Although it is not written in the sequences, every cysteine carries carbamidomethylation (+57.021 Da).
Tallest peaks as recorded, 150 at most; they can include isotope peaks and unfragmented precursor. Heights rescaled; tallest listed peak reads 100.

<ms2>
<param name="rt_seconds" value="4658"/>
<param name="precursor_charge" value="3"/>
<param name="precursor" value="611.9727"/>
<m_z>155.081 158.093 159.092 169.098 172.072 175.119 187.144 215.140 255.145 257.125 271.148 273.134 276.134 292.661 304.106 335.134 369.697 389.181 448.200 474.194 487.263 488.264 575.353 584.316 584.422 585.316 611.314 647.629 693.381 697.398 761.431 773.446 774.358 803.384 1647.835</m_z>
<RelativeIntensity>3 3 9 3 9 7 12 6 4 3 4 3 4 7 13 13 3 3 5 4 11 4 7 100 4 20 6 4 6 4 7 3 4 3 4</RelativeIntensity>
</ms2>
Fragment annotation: y1 at 175.12, y5 at 487.26, y6 at 584.32, y6^2+ at 292.66, y7 at 697.40, b2 at 172.07, b3 at 335.13, y1-NH3 at 158.09, y2-NH3 at 255.15, int. PG at 155.08, int. AP at 169.10, int. QQ at 257.13, int. FQ at 276.13, int. NWF at 448.20, W immonium at 159.09, y5 isotope at 488.26, y6 isotope at 585.32
Interpretation: GNYVNWFQQIPGSAPR [0.90]
Modified residues: none | Calculated mass: 1832.8958 Da | Precursor error: +0.2 ppm | Share of listed intensity explained: 69% | Bonds covered: 6 of 15 | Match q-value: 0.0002 | Neutral mass: 1832.896 Da

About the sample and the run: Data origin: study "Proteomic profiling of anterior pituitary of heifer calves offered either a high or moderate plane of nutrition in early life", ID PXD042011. The sample was taken from Bos taurus. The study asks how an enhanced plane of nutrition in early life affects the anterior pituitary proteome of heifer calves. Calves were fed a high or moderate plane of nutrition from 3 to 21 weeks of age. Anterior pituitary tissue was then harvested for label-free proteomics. The sample: material: anterior pituitary; time: 21 weeks of age. For digestion, trypsin was used. Fragmentation: HCD; instrument: Q Exactive HF.